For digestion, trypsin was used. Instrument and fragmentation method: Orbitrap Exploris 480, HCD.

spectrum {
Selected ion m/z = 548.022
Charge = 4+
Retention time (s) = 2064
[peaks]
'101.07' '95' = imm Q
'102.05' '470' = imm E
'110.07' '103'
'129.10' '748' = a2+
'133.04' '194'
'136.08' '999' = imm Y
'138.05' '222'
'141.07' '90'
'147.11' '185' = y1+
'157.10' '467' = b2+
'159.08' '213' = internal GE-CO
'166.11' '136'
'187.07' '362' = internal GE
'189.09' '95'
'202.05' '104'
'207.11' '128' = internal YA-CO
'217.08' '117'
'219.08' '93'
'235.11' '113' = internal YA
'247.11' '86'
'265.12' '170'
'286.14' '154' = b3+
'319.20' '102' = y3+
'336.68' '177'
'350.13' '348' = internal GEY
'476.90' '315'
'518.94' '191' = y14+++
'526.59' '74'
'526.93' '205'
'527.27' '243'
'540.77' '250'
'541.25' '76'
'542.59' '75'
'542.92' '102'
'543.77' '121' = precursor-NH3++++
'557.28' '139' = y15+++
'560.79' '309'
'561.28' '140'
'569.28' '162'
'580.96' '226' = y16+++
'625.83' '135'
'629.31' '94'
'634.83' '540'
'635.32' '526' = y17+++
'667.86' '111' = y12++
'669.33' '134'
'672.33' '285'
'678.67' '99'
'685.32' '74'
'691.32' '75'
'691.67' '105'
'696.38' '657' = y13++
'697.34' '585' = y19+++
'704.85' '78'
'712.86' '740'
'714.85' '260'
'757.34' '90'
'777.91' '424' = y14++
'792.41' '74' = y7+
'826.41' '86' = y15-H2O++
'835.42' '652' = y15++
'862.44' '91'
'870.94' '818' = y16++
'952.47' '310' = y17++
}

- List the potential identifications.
  VGEYADYGSQKAKETKDATK
Probability correct: 0.99

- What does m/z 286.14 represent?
  m/z 286.14: b3+, the first 3 residues (VGE), charge 1+.

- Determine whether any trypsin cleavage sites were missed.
  Yes; the enzyme missed 3, after K11, K13 and K16.